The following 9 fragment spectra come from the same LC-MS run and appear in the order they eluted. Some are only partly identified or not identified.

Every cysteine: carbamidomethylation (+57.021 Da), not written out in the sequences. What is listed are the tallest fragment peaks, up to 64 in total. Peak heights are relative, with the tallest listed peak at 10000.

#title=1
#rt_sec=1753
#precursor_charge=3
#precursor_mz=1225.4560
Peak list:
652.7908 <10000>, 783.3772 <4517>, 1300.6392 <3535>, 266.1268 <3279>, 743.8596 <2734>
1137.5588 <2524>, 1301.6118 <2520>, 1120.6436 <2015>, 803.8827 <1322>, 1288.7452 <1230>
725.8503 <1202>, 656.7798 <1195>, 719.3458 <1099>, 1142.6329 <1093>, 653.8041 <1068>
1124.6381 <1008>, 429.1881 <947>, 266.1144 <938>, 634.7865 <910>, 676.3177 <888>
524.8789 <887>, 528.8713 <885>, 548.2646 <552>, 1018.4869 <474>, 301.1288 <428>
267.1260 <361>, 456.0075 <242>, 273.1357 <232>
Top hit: none found

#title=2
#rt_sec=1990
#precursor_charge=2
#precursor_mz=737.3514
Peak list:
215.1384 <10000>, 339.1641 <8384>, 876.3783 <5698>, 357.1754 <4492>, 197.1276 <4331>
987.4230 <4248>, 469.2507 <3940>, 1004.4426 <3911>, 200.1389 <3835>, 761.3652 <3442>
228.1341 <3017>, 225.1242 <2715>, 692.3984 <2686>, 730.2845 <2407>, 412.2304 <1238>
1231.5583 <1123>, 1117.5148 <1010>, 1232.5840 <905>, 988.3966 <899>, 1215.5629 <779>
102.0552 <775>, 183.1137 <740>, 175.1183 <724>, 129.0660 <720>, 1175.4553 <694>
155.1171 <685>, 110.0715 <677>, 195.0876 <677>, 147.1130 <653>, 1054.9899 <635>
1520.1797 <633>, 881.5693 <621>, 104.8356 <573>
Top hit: EINLQDYEGHQK (99%)
Error: -0.9 ppm
Assigned peaks: 147.11 y1 +K, 412.23 y3 +HQ, 469.25 y4 +G, 761.37 y6 +YE, 876.38 y7 +D, 1004.44 y8 +Q, 1117.51 y9 +L, 1231.56 y10 +N, 357.18 b3 +EIN, 225.12 b2-H2O, 339.16 b3-H2O, 987.42 b8-H2O, 102.06 a1, 215.14 a2, 195.09 int. GH, 200.14 int. IN-CO, 228.13 int. IN, 110.07 imm(H)

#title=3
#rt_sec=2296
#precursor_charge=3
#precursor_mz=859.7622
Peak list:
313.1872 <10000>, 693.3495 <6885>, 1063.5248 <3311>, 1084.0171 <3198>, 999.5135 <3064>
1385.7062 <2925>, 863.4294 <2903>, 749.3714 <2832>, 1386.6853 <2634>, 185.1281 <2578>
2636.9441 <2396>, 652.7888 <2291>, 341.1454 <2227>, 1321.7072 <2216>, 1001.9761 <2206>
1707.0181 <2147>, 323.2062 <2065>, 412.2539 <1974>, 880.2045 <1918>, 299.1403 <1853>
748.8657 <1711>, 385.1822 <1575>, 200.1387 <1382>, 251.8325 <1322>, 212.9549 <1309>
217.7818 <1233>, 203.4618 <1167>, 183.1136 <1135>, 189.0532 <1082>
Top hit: AIQVYYNPDQPPKPGM[Oxidation]IDSATQK (85%)
Error: +2.6 ppm
Assigned peaks: 1063.52 y10, 1385.71 y13 +PPK, 693.35 y13²⁺, 863.43 y16²⁺ +PDQ, 1001.98 y18²⁺ +YN, 185.13 b2 +AI, 313.19 b3 +Q, 412.25 b4 +V, 1386.69 b12, 999.51 y10-CH4SO, 1321.71 y13-CH4SO, 748.87 b13-H2O²⁺, 749.37 b13-NH3²⁺, 323.21 int. PPK, 341.15 int. PDQ

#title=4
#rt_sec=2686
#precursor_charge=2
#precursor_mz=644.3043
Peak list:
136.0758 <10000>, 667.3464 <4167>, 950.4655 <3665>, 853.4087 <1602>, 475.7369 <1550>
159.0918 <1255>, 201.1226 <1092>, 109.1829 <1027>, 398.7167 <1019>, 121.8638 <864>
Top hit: SSYPWTFGGGTK (90%)
Error: +0.7 ppm
Assigned peaks: 667.35 y7, 853.41 y8 +W, 950.47 y9 +P, 475.74 y9²⁺, 136.08 imm(Y), 159.09 imm(W)

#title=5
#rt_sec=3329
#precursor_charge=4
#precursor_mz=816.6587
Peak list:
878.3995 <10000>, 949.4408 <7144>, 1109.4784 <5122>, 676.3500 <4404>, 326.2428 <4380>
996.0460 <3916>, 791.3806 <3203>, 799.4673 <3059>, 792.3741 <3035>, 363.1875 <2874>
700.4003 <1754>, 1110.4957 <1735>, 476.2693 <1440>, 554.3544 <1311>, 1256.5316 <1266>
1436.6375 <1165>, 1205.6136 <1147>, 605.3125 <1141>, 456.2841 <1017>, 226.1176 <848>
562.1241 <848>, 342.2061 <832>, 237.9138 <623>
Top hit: VLIVEPEGIKQEHTFSSLFCASDAEISEK (90%)
Error: -0.3 ppm
Assigned peaks: 363.19 y3 +SEK, 476.27 y4 +I, 605.31 y5 +E, 676.35 y6 +A, 791.38 y7 +D, 878.40 y8 +S, 949.44 y9 +A, 1109.48 y10 +C, 1256.53 y11 +F, 326.24 b3 +VLI, 554.35 b5 +VE

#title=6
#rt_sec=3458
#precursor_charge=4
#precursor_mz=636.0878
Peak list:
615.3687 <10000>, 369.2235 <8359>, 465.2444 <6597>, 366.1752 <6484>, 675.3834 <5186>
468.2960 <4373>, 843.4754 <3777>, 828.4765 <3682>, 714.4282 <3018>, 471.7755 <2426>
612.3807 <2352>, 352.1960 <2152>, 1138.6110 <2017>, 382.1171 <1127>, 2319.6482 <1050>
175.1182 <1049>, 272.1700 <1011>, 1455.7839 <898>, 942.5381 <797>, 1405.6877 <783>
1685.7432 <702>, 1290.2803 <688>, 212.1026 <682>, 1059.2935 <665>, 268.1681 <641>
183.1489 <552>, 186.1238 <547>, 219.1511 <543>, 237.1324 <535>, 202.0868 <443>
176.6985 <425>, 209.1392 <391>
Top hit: DLHVPIPAVAEM[Oxidation]NPNVNVFVPPR (99%)
Error: +0.4 ppm
Assigned peaks: 175.12 y1 +R, 272.17 y2 +P, 369.22 y3 +P, 468.30 y4 +V, 615.37 y5 +F, 714.43 y6 +V, 828.48 y7 +N, 366.18 b3 +DLH, 465.24 b4 +V, 675.38 b6 +PI, 843.48 b8 +PA, 942.54 b9 +V, 471.78 b9²⁺, 352.20 y3-NH3, 209.14 int. HV-CO, 212.10 int. NP, 237.13 int. HV

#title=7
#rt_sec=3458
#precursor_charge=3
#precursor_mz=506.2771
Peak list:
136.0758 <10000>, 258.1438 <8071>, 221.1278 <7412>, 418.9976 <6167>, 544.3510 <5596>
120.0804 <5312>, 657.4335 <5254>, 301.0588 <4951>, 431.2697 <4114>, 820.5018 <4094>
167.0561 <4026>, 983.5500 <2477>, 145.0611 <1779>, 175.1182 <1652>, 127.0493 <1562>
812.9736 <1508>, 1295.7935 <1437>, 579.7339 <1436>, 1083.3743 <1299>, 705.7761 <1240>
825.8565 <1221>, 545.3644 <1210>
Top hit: no reliable match

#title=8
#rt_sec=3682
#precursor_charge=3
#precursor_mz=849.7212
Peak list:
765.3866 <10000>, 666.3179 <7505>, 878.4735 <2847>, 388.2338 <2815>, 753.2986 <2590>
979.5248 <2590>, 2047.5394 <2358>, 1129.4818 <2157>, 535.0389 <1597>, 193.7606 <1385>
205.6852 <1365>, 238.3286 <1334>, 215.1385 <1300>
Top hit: SCPTCTDSLLNGDFTIVYDVNR (60%)
Assigned peaks: 388.23 y3 +VNR, 666.32 y5 +YD, 765.39 y6 +V, 878.47 y7 +I, 979.52 y8 +T, 215.14 int. TI

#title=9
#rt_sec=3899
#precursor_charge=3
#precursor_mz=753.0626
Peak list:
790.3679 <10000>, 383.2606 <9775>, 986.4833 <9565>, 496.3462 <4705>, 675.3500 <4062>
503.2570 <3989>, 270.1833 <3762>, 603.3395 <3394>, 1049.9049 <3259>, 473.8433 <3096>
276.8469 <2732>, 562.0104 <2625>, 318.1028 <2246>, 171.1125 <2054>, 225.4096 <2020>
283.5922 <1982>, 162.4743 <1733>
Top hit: AVVIIIMDTSLDPVDTAADAAR (90%)
Error: -0.5 ppm
Assigned peaks: 503.26 y5, 675.35 y7 +TA, 790.37 y8 +D, 986.48 y10 +PV, 171.11 b2 +AV, 270.18 b3 +V, 383.26 b4 +I, 496.35 b5 +I

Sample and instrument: The biological material was derived from Mus musculus. Exosomes isolated from mouse plasma; proteomic LC-MS/MS on a Q Exactive. The sample: material: plasma-derived exosomes; treatment: macrophage depletion. The sample was digested using trypsin. Run on Q Exactive.